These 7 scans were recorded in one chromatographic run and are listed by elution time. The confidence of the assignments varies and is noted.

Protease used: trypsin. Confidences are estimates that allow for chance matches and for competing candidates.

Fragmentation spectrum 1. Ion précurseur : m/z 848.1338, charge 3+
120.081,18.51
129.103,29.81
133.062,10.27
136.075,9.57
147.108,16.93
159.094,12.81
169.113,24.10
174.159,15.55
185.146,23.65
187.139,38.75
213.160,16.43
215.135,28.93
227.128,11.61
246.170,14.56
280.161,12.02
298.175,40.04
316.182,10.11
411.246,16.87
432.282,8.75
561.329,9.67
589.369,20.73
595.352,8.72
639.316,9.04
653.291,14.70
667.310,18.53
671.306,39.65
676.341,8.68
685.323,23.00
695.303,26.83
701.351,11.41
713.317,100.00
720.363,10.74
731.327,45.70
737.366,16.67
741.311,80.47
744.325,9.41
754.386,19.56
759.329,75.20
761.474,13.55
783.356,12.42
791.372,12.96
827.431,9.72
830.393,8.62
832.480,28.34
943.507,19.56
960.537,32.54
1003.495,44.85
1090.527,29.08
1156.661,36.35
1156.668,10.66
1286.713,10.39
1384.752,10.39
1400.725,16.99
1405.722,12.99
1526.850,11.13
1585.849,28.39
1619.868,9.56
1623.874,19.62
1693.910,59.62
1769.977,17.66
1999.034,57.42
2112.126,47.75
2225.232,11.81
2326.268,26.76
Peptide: LTTLLNDALGKDEPVQASIESVVK at M+2 (99%)
Explained peaks:
120.081,18.51 = ?
129.103,29.81 = y1-18
133.062,10.27 = ?
136.075,9.57 = ?
147.108,16.93 = ?
159.094,12.81 = ?
169.113,24.10 = ?
174.159,15.55 = ?
185.146,23.65 = ?
187.139,38.75 = ?
213.160,16.43 = ?
215.135,28.93 = ?
227.128,11.61 = ?
246.170,14.56 = ?
280.161,12.02 = ?
298.175,40.04 = b3-18
316.182,10.11 = b3
411.246,16.87 = ?
432.282,8.75 = y4
561.329,9.67 = y5
589.369,20.73 = ?
595.352,8.72 = ?
639.316,9.04 = ?
653.291,14.70 = ?
667.310,18.53 = ?
671.306,39.65 = ?
676.341,8.68 = ?
685.323,23.00 = ?
695.303,26.83 = ?
701.351,11.41 = ?
713.317,100.00 = ?
720.363,10.74 = ?
731.327,45.70 = ?
737.366,16.67 = ?
741.311,80.47 = ?
744.325,9.41 = ?
754.386,19.56 = b7-17
759.329,75.20 = ?
761.474,13.55 = ?
783.356,12.42 = ?
791.372,12.96 = ?
827.431,9.72 = ?
830.393,8.62 = ?
832.480,28.34 = y8
943.507,19.56 = y9-17
960.537,32.54 = y9
1003.495,44.85 = ?
1090.527,29.08 = ?
1156.661,36.35 = y11
1156.668,10.66 = ?
1286.713,10.39 = ?
1384.752,10.39 = b13
1400.725,16.99 = y13
1405.722,12.99 = ?
1526.850,11.13 = ?
1585.849,28.39 = y15
1619.868,9.56 = ?
1623.874,19.62 = ?
1693.910,59.62 = ?
1769.977,17.66 = y17
1999.034,57.42 = y19
2112.126,47.75 = y20
2225.232,11.81 = y21
2326.268,26.76 = y22

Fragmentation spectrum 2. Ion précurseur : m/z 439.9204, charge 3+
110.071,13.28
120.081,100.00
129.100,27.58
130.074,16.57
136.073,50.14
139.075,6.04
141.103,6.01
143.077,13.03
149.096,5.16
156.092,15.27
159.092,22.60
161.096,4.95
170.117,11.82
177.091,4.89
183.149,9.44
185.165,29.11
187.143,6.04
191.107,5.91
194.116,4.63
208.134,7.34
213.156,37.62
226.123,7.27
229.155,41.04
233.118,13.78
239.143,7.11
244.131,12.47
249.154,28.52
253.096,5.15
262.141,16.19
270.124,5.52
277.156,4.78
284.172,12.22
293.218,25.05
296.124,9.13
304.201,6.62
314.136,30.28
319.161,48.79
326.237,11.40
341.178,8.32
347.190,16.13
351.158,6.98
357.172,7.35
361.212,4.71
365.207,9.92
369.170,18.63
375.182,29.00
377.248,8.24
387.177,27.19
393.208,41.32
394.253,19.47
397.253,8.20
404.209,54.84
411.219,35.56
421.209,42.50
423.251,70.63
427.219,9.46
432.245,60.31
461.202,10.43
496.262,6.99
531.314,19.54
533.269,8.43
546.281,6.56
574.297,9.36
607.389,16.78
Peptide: IVLPTDFVIGDK at M+1 (99%)
Explained peaks:
110.071,13.28 = ?
120.081,100.00 = immonium F
129.100,27.58 = ?
130.074,16.57 = ?
136.073,50.14 = ?
139.075,6.04 = ?
141.103,6.01 = ?
143.077,13.03 = ?
149.096,5.16 = ?
156.092,15.27 = ?
159.092,22.60 = ?
161.096,4.95 = ?
170.117,11.82 = ?
177.091,4.89 = ?
183.149,9.44 = ?
185.165,29.11 = a2
187.143,6.04 = ?
191.107,5.91 = ?
194.116,4.63 = ?
208.134,7.34 = ?
213.156,37.62 = b2
226.123,7.27 = ?
229.155,41.04 = ?
233.118,13.78 = ?
239.143,7.11 = ?
244.131,12.47 = y2-18
249.154,28.52 = ?
253.096,5.15 = ?
262.141,16.19 = y2
270.124,5.52 = ?
277.156,4.78 = ?
284.172,12.22 = ?
293.218,25.05 = ?
296.124,9.13 = int PTD-18
304.201,6.62 = ?
314.136,30.28 = int PTD
319.161,48.79 = y3
326.237,11.40 = ?
341.178,8.32 = ?
347.190,16.13 = ?
351.158,6.98 = ?
357.172,7.35 = ?
361.212,4.71 = ?
365.207,9.92 = ?
369.170,18.63 = ?
375.182,29.00 = ?
377.248,8.24 = ?
387.177,27.19 = ?
393.208,41.32 = ?
394.253,19.47 = ?
397.253,8.20 = ?
404.209,54.84 = ?
411.219,35.56 = ?
421.209,42.50 = ?
423.251,70.63 = ?
427.219,9.46 = int LPTD
432.245,60.31 = y4
461.202,10.43 = int PTDF
496.262,6.99 = y9^2
531.314,19.54 = y5
533.269,8.43 = ?
546.281,6.56 = ?
574.297,9.36 = ?
607.389,16.78 = ?

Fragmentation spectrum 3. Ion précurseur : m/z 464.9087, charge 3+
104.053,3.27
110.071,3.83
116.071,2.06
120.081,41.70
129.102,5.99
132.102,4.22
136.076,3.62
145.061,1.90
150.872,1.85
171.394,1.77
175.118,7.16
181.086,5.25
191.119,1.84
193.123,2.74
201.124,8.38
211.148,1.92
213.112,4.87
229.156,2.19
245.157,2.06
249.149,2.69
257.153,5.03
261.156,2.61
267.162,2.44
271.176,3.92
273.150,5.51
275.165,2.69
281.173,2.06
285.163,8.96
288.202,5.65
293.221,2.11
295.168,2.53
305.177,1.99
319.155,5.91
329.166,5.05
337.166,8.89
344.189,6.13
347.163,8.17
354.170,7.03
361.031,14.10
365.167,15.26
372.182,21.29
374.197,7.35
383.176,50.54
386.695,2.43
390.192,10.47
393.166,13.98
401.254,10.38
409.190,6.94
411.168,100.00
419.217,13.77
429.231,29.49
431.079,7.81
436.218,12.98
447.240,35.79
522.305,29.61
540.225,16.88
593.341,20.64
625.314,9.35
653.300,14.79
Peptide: N(+0.98)GVHMIFASFIR (95%)
Explained peaks:
104.053,3.27 = immonium M
110.071,3.83 = immonium H
116.071,2.06 = ?
120.081,41.70 = immonium F
129.102,5.99 = ?
132.102,4.22 = ?
136.076,3.62 = ?
145.061,1.90 = a2
150.872,1.85 = ?
171.394,1.77 = ?
175.118,7.16 = y1
181.086,5.25 = ?
191.119,1.84 = ?
193.123,2.74 = ?
201.124,8.38 = ?
211.148,1.92 = ?
213.112,4.87 = ?
229.156,2.19 = ?
245.157,2.06 = ?
249.149,2.69 = ?
257.153,5.03 = ?
261.156,2.61 = ?
267.162,2.44 = ?
271.176,3.92 = y2-17
273.150,5.51 = ?
275.165,2.69 = ?
281.173,2.06 = ?
285.163,8.96 = ?
288.202,5.65 = y2
293.221,2.11 = ?
295.168,2.53 = ?
305.177,1.99 = ?
319.155,5.91 = ?
329.166,5.05 = ?
337.166,8.89 = ?
344.189,6.13 = ?
347.163,8.17 = ?
354.170,7.03 = ?
361.031,14.10 = ?
365.167,15.26 = ?
372.182,21.29 = ?
374.197,7.35 = ?
383.176,50.54 = ?
386.695,2.43 = ?
390.192,10.47 = ?
393.166,13.98 = ?
401.254,10.38 = ?
409.190,6.94 = b4
411.168,100.00 = ?
419.217,13.77 = ?
429.231,29.49 = ?
431.079,7.81 = ?
436.218,12.98 = b8^2
447.240,35.79 = ?
522.305,29.61 = y4
540.225,16.88 = b5
593.341,20.64 = y5
625.314,9.35 = a6
653.300,14.79 = b6

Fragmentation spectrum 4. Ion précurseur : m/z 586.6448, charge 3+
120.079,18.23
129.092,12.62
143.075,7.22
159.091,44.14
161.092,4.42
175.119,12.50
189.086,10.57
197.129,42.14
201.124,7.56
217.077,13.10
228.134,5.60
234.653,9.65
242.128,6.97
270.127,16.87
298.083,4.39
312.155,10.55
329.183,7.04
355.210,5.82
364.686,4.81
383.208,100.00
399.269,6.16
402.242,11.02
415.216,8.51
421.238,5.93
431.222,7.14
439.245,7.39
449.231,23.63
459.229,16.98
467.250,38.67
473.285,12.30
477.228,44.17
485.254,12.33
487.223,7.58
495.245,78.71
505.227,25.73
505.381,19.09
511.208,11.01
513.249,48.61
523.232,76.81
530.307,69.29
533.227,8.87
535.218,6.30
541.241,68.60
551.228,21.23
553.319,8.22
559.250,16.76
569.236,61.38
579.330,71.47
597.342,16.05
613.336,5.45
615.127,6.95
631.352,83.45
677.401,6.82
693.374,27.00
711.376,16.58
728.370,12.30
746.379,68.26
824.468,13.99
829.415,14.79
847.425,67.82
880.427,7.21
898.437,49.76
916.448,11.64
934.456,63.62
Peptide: (+26.02)-LGWLTNLSTDTGANLR (85%); else none of these (15%)
Explained peaks:
120.079,18.23 = ?
129.092,12.62 = ?
143.075,7.22 = ?
159.091,44.14 = immonium W
161.092,4.42 = int ST-28
175.119,12.50 = y1
189.086,10.57 = int ST
197.129,42.14 = b2
201.124,7.56 = int LS
217.077,13.10 = ?
228.134,5.60 = int NL
234.653,9.65 = ?
242.128,6.97 = ?
270.127,16.87 = ?
298.083,4.39 = ?
312.155,10.55 = ?
329.183,7.04 = int LTN
355.210,5.82 = a3
364.686,4.81 = y7-18^2
383.208,100.00 = b3
399.269,6.16 = ?
402.242,11.02 = y3
415.216,8.51 = y8-18^2
421.238,5.93 = ?
431.222,7.14 = ?
439.245,7.39 = ?
449.231,23.63 = ?
459.229,16.98 = y9-17^2
467.250,38.67 = ?
473.285,12.30 = y4
477.228,44.17 = ?
485.254,12.33 = ?
487.223,7.58 = ?
495.245,78.71 = ?
505.227,25.73 = ?
505.381,19.09 = ?
511.208,11.01 = ?
513.249,48.61 = ?
523.232,76.81 = ?
530.307,69.29 = y5
533.227,8.87 = ?
535.218,6.30 = ?
541.241,68.60 = ?
551.228,21.23 = ?
553.319,8.22 = ?
559.250,16.76 = ?
569.236,61.38 = ?
579.330,71.47 = b5-18
597.342,16.05 = b5
613.336,5.45 = y6-18
615.127,6.95 = ?
631.352,83.45 = y6
677.401,6.82 = ?
693.374,27.00 = b6-18
711.376,16.58 = b6
728.370,12.30 = y7-18
746.379,68.26 = y7
824.468,13.99 = b7
829.415,14.79 = y8-18
847.425,67.82 = y8
880.427,7.21 = ?
898.437,49.76 = ?
916.448,11.64 = y9-18
934.456,63.62 = y9

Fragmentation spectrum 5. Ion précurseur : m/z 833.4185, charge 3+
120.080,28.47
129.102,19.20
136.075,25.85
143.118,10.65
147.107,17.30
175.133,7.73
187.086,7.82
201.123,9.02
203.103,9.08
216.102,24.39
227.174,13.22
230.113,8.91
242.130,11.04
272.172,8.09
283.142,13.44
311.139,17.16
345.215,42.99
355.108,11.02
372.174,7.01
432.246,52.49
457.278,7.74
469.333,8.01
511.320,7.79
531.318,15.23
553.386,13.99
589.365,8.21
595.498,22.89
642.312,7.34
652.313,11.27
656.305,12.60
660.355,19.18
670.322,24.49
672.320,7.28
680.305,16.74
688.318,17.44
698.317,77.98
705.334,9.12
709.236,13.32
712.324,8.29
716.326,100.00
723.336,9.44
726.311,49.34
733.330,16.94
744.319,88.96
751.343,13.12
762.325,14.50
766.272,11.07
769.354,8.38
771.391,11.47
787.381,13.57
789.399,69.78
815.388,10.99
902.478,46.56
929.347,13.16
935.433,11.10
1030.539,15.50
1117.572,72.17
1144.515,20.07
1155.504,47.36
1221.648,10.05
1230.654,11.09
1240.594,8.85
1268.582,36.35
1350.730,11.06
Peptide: no confident match

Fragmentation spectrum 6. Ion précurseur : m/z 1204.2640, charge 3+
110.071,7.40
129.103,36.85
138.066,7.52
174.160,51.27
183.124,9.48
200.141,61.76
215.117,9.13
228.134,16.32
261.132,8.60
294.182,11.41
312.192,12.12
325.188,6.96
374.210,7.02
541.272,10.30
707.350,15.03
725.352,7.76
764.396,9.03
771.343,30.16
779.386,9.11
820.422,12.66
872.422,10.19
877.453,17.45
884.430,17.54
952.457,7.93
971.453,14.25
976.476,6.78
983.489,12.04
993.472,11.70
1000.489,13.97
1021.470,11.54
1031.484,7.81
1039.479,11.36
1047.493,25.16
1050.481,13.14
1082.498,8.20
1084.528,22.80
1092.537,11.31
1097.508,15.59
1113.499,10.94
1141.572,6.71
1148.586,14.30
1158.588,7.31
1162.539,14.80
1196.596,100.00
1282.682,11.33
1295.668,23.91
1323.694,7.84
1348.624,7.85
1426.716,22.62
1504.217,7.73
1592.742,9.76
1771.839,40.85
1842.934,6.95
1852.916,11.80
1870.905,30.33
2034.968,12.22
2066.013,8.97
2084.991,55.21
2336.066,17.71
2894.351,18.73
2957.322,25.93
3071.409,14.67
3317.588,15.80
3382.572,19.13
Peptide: VYDDLDHLLKDETVDVVDVMVPVQFNYETAK at M+1 (90%)
Explained peaks:
110.071,7.40 = immonium H
129.103,36.85 = y1-18
138.066,7.52 = ?
174.160,51.27 = ?
183.124,9.48 = ?
200.141,61.76 = y2-18
215.117,9.13 = ?
228.134,16.32 = ?
261.132,8.60 = ?
294.182,11.41 = ?
312.192,12.12 = ?
325.188,6.96 = int PVQ
374.210,7.02 = ?
541.272,10.30 = y9-18^2
707.350,15.03 = y6-18
725.352,7.76 = y6
764.396,9.03 = ?
771.343,30.16 = ?
779.386,9.11 = b13^2
820.422,12.66 = ?
872.422,10.19 = y7
877.453,17.45 = ?
884.430,17.54 = ?
952.457,7.93 = ?
971.453,14.25 = b8
976.476,6.78 = b17-18^2
983.489,12.04 = ?
993.472,11.70 = ?
1000.489,13.97 = y8
1021.470,11.54 = ?
1031.484,7.81 = ?
1039.479,11.36 = ?
1047.493,25.16 = ?
1050.481,13.14 = ?
1082.498,8.20 = y9-17
1084.528,22.80 = b9
1092.537,11.31 = b19^2
1097.508,15.59 = ?
1113.499,10.94 = ?
1141.572,6.71 = ?
1148.586,14.30 = ?
1158.588,7.31 = ?
1162.539,14.80 = ?
1196.596,100.00 = y10
1282.682,11.33 = ?
1295.668,23.91 = y11
1323.694,7.84 = ?
1348.624,7.85 = ?
1426.716,22.62 = y12
1504.217,7.73 = ?
1592.742,9.76 = ?
1771.839,40.85 = b15
1842.934,6.95 = ?
1852.916,11.80 = b16-18
1870.905,30.33 = b16
2034.968,12.22 = ?
2066.013,8.97 = ?
2084.991,55.21 = b18
2336.066,17.71 = ?
2894.351,18.73 = ?
2957.322,25.93 = ?
3071.409,14.67 = ?
3317.588,15.80 = ?
3382.572,19.13 = ?

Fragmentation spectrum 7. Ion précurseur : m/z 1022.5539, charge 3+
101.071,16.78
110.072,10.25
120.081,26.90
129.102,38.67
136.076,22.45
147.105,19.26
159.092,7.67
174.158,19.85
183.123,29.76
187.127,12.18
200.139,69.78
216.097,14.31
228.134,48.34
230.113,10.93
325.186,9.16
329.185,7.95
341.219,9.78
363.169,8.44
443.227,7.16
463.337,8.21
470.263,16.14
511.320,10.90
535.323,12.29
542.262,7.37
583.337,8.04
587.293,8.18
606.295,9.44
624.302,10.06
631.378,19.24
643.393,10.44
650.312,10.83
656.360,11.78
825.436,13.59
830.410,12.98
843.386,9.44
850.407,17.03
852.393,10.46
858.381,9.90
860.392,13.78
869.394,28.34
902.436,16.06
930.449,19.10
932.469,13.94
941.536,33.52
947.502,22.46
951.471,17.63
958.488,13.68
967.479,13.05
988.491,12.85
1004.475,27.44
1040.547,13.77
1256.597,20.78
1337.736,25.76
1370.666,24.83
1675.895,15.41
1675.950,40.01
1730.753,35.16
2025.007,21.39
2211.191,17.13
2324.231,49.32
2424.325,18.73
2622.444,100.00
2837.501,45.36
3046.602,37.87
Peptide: QVTNPTVLDNLGHPIQGGLYDLALGAFLK at M+1 (65%); else none of these (35%)
Explained peaks:
101.071,16.78 = a1
110.072,10.25 = immonium H
120.081,26.90 = immonium F
129.102,38.67 = y1-18
136.076,22.45 = immonium Y
147.105,19.26 = ?
159.092,7.67 = ?
174.158,19.85 = ?
183.123,29.76 = ?
187.127,12.18 = ?
200.139,69.78 = a2
216.097,14.31 = ?
228.134,48.34 = b2
230.113,10.93 = ?
325.186,9.16 = ?
329.185,7.95 = b3
341.219,9.78 = ?
363.169,8.44 = ?
443.227,7.16 = b4
463.337,8.21 = ?
470.263,16.14 = ?
511.320,10.90 = ?
535.323,12.29 = y5
542.262,7.37 = ?
583.337,8.04 = ?
587.293,8.18 = ?
606.295,9.44 = ?
624.302,10.06 = b6-17
631.378,19.24 = y6-17
643.393,10.44 = ?
650.312,10.83 = ?
656.360,11.78 = ?
825.436,13.59 = ?
830.410,12.98 = ?
843.386,9.44 = ?
850.407,17.03 = ?
852.393,10.46 = ?
858.381,9.90 = ?
860.392,13.78 = ?
869.394,28.34 = ?
902.436,16.06 = ?
930.449,19.10 = ?
932.469,13.94 = ?
941.536,33.52 = ?
947.502,22.46 = ?
951.471,17.63 = b9-17
958.488,13.68 = ?
967.479,13.05 = ?
988.491,12.85 = ?
1004.475,27.44 = ?
1040.547,13.77 = y20-17^2
1256.597,20.78 = ?
1337.736,25.76 = y13
1370.666,24.83 = ?
1675.895,15.41 = ?
1675.950,40.01 = y16
1730.753,35.16 = ?
2025.007,21.39 = ?
2211.191,17.13 = ?
2324.231,49.32 = ?
2424.325,18.73 = y23
2622.444,100.00 = y25
2837.501,45.36 = y27
3046.602,37.87 = ?